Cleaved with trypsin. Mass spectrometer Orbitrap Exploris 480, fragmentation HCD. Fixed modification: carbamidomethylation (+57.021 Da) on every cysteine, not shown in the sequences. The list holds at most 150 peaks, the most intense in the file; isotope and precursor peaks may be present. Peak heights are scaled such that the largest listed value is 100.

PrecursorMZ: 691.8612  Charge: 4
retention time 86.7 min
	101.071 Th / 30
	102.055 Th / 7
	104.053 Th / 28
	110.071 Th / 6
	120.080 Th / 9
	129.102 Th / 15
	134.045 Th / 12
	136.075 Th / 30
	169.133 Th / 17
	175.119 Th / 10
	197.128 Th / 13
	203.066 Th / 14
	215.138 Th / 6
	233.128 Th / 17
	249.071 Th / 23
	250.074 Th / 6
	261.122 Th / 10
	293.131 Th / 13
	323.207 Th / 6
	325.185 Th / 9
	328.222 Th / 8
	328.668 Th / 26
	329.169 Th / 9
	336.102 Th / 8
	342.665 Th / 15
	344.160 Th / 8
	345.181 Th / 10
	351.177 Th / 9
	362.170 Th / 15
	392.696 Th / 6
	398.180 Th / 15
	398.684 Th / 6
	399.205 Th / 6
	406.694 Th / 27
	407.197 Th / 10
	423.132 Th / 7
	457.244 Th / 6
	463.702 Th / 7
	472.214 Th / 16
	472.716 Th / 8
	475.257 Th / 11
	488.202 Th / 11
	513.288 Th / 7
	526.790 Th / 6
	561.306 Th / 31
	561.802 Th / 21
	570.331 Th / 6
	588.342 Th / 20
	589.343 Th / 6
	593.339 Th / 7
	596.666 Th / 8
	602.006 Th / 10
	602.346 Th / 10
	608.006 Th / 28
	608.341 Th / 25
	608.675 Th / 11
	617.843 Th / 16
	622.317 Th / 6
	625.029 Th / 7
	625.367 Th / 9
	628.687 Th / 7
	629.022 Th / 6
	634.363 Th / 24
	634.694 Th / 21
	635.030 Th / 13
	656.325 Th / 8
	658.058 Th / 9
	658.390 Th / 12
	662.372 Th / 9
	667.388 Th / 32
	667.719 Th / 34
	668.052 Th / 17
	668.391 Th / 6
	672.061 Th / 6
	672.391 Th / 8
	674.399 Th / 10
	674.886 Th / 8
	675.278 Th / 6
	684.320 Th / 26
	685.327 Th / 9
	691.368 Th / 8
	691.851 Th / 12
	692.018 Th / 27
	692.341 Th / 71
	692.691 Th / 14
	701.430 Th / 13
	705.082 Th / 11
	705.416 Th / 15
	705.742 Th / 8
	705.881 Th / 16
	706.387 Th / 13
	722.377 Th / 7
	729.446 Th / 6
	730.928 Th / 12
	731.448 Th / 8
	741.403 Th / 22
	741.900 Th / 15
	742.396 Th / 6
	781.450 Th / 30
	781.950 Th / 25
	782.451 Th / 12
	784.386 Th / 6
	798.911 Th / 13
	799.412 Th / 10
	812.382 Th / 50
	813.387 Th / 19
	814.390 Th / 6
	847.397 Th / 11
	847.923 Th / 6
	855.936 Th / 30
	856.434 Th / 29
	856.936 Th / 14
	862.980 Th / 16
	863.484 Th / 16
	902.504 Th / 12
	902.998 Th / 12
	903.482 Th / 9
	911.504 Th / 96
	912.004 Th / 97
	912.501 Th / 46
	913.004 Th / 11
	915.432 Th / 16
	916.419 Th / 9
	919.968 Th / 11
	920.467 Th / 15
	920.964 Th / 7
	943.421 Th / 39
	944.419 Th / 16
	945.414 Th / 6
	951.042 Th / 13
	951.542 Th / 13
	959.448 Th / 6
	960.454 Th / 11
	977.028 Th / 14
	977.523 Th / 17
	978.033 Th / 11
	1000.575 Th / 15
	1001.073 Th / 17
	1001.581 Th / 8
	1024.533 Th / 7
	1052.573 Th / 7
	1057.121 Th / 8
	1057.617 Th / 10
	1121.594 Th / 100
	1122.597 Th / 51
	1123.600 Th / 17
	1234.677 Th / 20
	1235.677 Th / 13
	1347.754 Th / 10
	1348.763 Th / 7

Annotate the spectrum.
101.071: Imm-Q; 102.055: Imm-E; 104.053: Imm-M; 120.080: Imm-F; 136.075: Imm-Y; 169.133: internal-PV-CO; 175.119: y1; 197.128: internal-PV; 215.138: internal-TL; 233.128: internal-PY-CO; 261.122: internal-PY; 293.131: b5^2; 325.185: internal-PVQ; 328.222: internal-TLL; 342.665: b6^2; 344.160: internal-PYT-H2O; 362.170: internal-PYT; 398.180: b7-NH3^2; 398.684: b7-NH3^2 M+1; 406.694: b7^2; 407.197: b7^2 M+1; 463.702: b8-NH3^2; 472.214: b8^2; 472.716: b8^2 M+1; 475.257: internal-PYTL; 488.202: b4; 588.342: internal-PYTLL; 589.343: internal-PYTLL M+1; 593.339: y5; 608.006: y16^3; 608.341: y16^3 M+1; 608.675: y16^3 M+2; 617.843: y11^2; 656.325: a6; 684.320: b6; 685.327: b6 M+1; 722.377: y6; 730.928: y13^2; 781.450: y14^2; 781.950: y14^2 M+1; 782.451: y14^2 M+2; 784.386: a7; 812.382: b7; 813.387: b7 M+1; 814.390: b7 M+2; 862.980: y15^2; 863.484: y15^2 M+1; 902.504: y16-H2O^2; 902.998: y16-H2O^2 M+1; 911.504: y16^2; 912.004: y16^2 M+1; 912.501: y16^2 M+2; 913.004: y16^2 M+3; 915.432: a8; 943.421: b8; 944.419: b8 M+1; 945.414: b8 M+2; 977.028: y17^2; 977.523: y17^2 M+1; 978.033: y17^2 M+2; 1024.533: y9; 1121.594: y10; 1122.597: y10 M+1; 1123.600: y10 M+2; 1234.677: y11; 1235.677: y11 M+1; 1347.754: y12; 1348.763: y12 M+1

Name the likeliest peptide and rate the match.
NRCGPVQMPYTLLLPSSKEGLTFR (near certain, 99%)

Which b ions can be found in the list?
b4, b5, b6, b7 and b8.